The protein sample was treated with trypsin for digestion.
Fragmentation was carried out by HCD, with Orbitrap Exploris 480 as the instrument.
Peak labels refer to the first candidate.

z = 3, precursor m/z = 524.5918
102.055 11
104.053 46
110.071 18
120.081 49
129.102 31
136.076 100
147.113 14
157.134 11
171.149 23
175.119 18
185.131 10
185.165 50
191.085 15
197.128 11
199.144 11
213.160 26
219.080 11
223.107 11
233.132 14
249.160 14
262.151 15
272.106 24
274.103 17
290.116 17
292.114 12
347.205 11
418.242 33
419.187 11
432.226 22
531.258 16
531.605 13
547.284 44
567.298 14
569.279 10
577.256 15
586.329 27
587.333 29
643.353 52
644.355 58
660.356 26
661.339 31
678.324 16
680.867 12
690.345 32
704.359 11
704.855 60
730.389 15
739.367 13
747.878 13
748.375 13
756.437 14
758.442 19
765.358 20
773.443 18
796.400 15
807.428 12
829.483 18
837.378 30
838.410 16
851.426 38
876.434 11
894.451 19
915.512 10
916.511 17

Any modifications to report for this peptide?
No, none to report.

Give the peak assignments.
y1+ 175.119; y3+ 347.205; y4+ 418.242; y5+ 547.284; y6+ 678.324; y7+ 765.358; y12++ 661.339; y13++ 704.855; b8+ 894.451; b3-H2O+ 290.116; b8-H2O+ 876.434; a2+ 223.107; immonium E 102.055; immonium M 104.053; immonium F 120.081; immonium Y 136.076

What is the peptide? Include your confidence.
YSGRPVFSMEAATR [99%]

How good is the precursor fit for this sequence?
Expected m/z 524.5927; deviation -1.7 ppm.

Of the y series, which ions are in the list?
y1, y3, y4, y5, y6, y7, y12 and y13.

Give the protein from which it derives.
N-succinylornithine carbamoyltransferase (argF', Q8A1E9, Bacteroides thetaiotaomicron), residues 133 to 146 (not unique: other genes encoding it, 3).

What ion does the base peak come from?
Identity of m/z 136.076: immonium Y - the immonium ion of tyrosine.